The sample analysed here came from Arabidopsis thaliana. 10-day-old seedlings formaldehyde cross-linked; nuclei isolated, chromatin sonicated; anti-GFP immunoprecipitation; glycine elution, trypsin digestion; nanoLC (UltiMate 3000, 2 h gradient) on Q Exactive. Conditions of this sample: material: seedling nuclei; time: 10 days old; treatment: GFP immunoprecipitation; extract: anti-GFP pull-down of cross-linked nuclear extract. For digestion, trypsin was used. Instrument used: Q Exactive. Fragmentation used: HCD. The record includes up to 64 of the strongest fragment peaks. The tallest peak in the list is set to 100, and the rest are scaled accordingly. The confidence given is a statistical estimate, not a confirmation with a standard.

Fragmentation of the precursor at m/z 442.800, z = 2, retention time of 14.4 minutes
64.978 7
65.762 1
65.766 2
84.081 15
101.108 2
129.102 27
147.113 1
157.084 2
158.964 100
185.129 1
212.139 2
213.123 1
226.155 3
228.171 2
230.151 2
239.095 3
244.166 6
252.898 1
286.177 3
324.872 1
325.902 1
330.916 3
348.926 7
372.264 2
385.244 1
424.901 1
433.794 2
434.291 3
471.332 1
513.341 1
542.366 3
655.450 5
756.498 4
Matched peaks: 147.113 y1, 244.166 y2, 372.264 y3, 471.332 y4, 542.366 y5, 655.450 y6, 756.498 y7, 230.151 b2, 513.341 b5, 129.102 y1-H2O, 226.155 y2-H2O, 212.139 b2-H2O, 213.123 b2-NH3, 101.108 a1, 433.794 prec-H2O^2, 434.291 prec-NH3^2, 84.081 imm K-NH3
Proposed sequence: KTIAVKPK, probability 99%
Theoretical neutral mass: 883.5855 Da
Backbone bonds with an ion: 7 of 7
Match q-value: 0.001
Order not shown by the fragments: none